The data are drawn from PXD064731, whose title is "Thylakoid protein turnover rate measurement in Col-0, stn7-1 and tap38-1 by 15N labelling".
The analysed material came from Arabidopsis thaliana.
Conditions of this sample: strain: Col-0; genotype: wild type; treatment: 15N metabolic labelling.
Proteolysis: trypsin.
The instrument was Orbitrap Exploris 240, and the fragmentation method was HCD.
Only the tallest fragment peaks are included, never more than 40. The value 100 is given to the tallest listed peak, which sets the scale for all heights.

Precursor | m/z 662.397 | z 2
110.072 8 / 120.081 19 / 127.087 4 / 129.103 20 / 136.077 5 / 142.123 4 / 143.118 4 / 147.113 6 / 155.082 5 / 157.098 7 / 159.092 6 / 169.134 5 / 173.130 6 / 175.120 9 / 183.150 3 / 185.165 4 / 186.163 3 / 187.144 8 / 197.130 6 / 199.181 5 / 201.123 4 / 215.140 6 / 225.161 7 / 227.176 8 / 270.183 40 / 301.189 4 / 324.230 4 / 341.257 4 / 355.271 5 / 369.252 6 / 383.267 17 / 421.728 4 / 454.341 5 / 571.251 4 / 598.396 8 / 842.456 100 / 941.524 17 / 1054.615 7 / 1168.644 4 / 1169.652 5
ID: GVLLVPVVWGER - good, 90%
Theoretical neutral mass: 1322.7711 Da
Matched intensity: 65%
Cleavages seen: 5 of 11
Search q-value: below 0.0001
Observed mass: 1322.779 Da
Order not shown by the fragments: G1-V2, P6-E11
Labelled peaks:
129.103 a2
157.098 b2
159.092 imm. W
169.134 int. VP-CO
175.120 y1
197.130 int. VP
199.181 int. LL-CO
227.176 int. LL
270.183 b3
355.271 a4
383.267 b4
421.728 y7²⁺
842.456 y7
941.524 y8
1054.615 y9